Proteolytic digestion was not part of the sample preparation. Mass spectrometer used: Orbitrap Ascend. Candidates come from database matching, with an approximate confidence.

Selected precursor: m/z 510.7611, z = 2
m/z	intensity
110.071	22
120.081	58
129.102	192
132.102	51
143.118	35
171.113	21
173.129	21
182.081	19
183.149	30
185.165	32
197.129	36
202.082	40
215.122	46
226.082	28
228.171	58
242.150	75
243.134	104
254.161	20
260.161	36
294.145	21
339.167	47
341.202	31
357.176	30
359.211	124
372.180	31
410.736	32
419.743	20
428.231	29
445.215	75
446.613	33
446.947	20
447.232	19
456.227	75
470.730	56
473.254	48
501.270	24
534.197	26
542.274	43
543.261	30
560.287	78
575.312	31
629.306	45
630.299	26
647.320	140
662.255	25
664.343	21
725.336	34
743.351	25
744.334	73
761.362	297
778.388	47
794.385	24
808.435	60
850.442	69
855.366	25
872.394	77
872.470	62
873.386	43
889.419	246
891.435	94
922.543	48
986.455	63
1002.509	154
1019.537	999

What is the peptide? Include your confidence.
KVMNSSNQL
Assignment confidence: very strong, 99%

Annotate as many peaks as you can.
132.102  y(1)
260.161  y(2)
228.171  b(2)
359.211  b(3)
473.254  b(4)
560.287  b(5)
647.320  b(6)
761.362  b(7)
889.419  b(8)
445.215  b(8)++
242.150  y(2)-H2O
243.134  y(2)-NH3
357.176  y(3)-NH3
341.202  b(3)-H2O
456.227  b(4)-NH3
542.274  b(5)-H2O
543.261  b(5)-NH3
629.306  b(6)-H2O
743.351  b(7)-H2O
744.334  b(7)-NH3
372.180  b(7)-H2O++
872.394  b(8)-NH3

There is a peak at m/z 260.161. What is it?
Peak m/z 260.161 -> y(2): the last 2 residues (QL), charge 1+.